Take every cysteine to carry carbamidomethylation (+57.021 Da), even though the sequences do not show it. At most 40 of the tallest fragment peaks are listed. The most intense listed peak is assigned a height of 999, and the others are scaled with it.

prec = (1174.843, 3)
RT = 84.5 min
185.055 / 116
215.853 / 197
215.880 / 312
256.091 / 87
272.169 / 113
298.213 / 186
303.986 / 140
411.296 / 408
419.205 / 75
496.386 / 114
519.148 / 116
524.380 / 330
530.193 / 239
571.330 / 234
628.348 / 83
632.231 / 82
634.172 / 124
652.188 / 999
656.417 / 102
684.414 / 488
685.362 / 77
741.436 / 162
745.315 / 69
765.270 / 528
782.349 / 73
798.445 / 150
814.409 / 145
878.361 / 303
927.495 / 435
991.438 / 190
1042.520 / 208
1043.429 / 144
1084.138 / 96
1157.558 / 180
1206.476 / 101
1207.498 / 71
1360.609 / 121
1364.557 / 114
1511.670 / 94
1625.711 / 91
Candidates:
1. DSAPMGEDPTLSLHSVTFDSAGTYTCEAYM(ox)PR | 60%
Assignments:
185.055 / 116 "b2-H2O"
215.853 / 197 "unknown"
215.880 / 312 "unknown"
256.091 / 87 "b3-H2O"
272.169 / 113 "y2"
298.213 / 186 "unknown"
303.986 / 140 "unknown"
411.296 / 408 "unknown"
419.205 / 75 "y3"
496.386 / 114 "unknown"
519.148 / 116 "unknown"
524.380 / 330 "unknown"
530.193 / 239 "unknown"
571.330 / 234 "unknown"
628.348 / 83 "unknown"
632.231 / 82 "unknown"
634.172 / 124 "unknown"
652.188 / 999 "unknown"
656.417 / 102 "unknown"
684.414 / 488 "unknown"
685.362 / 77 "unknown"
741.436 / 162 "unknown"
745.315 / 69 "unknown"
765.270 / 528 "unknown"
782.349 / 73 "y6"
798.445 / 150 "unknown"
814.409 / 145 "unknown"
878.361 / 303 "unknown"
927.495 / 435 "unknown"
991.438 / 190 "unknown"
1042.520 / 208 "unknown"
1043.429 / 144 "y8"
1084.138 / 96 "unknown"
1157.558 / 180 "unknown"
1206.476 / 101 "y9"
1207.498 / 71 "unknown"
1360.609 / 121 "y24^2"
1364.557 / 114 "y11"
1511.670 / 94 "unknown"
1625.711 / 91 "unknown"

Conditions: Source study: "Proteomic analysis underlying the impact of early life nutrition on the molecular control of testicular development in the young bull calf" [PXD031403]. Organism: Bos taurus. Protein digestion was performed with trypsin. The peptide ions were fragmented by HCD; the mass spectrometer was Q Exactive.